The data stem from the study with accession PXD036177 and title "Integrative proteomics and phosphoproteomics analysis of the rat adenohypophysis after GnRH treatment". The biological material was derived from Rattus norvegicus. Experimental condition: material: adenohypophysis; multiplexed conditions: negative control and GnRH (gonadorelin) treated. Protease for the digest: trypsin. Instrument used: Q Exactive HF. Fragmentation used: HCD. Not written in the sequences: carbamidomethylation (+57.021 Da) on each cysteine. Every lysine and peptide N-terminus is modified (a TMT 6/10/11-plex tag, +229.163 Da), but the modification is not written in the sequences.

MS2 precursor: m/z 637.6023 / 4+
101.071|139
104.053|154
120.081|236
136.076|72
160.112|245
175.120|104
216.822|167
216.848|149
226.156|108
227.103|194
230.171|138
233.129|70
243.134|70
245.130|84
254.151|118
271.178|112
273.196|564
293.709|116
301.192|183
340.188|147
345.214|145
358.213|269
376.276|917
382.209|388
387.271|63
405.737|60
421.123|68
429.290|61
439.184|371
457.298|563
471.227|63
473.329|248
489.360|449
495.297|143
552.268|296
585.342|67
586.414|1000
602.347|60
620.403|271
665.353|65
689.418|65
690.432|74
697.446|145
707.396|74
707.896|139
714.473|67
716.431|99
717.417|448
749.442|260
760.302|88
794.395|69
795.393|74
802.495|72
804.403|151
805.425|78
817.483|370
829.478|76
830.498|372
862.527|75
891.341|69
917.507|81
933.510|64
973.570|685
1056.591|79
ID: VQPYLPELMECMLQPLK (prob. 99%)
PTMs: only the fixed ones; Molecular formula: C110[13C]8H193N23[15N]2O30S3; Calculated mass: 2546.3716 Da; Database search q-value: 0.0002; Observed mass: 2546.380 Da; Stretches of unproven order: V1-Q2, P3-Y4, P6-E7, L8-L13
Fragment annotation:
- 376.28: y1
- 489.36: y2
- 586.41: y3
- 293.71: y3²⁺
- 714.47: y4
- 457.30: b2
- 717.42: b4
- 830.50: b5
- 1056.59: b7
- 697.45: y4-NH3
- 689.42: a4
- 340.19: int. LPE
- 421.12: int. MEC
- 471.23: int. PELM
- 760.30: int. PELMEC
- 101.07: imm(Q)
- 104.05: imm(M)
- 136.08: imm(Y)
- 230.17: cleaved tag